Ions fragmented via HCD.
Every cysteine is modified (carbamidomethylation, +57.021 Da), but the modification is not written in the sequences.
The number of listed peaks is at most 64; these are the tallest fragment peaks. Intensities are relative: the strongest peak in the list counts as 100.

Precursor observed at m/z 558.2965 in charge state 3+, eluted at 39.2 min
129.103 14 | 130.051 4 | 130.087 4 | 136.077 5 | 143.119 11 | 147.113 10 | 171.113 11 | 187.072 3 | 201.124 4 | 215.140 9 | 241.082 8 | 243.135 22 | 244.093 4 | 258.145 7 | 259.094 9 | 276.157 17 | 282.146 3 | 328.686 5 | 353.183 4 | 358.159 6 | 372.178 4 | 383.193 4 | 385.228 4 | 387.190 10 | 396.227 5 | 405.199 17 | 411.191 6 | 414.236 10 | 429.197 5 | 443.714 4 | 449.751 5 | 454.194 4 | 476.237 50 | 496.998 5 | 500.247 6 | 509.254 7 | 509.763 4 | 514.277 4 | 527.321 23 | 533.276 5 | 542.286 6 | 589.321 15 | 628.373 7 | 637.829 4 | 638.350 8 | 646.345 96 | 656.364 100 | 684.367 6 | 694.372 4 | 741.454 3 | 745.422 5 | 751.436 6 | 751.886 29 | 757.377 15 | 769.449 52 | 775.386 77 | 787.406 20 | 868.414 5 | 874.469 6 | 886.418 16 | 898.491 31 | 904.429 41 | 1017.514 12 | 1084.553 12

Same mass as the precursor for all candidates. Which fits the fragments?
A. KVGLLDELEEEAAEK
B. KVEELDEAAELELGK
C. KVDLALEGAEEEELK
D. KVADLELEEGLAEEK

Option D. Totals of matched b and y ions: 2 for A, 1 for B, 5 for C and 18 for D.

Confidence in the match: 99%
Marked peaks:
mz,ion
129.103,y1-H2O
130.087,y1-NH3
143.119,internal-VA-CO
147.113,y1
171.113,internal-VA
187.072,internal-AD
215.140,internal-LE-CO
241.082,internal-EE-H2O
243.135,internal-LE
258.145,y2-H2O
259.094,internal-EE
276.157,y2
328.686,b6^2+
372.178,internal-ELE
385.228,b7^2+
387.190,y3-H2O
396.227,b4-H2O
405.199,y3
414.236,b4
429.197,internal-ADLE
443.714,y8-H2O^2+
449.751,b8^2+
476.237,y4
527.321,b5
589.321,y5
628.373,a6
638.350,b6-H2O
646.345,y6
656.364,b6
741.454,a7
751.436,b7-H2O
757.377,y7-H2O
769.449,b7
775.386,y7
886.418,y8-H2O
898.491,b8
904.429,y8
1017.514,y9
1084.553,b10